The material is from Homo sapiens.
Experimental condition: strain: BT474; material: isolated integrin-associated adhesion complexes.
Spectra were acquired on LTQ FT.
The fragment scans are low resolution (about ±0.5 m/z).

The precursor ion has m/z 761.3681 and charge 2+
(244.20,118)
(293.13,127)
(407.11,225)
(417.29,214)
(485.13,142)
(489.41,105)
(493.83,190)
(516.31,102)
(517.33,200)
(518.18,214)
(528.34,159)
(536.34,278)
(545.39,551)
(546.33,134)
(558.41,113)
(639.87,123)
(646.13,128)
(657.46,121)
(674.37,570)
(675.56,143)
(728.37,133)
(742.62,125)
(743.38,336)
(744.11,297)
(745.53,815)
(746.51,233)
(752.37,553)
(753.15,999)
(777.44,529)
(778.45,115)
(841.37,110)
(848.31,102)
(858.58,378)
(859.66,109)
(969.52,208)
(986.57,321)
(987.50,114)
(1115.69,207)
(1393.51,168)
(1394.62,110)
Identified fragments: no ion series assigned
Likeliest peptide: unassigned
Precursor neutral mass: 1520.722 Da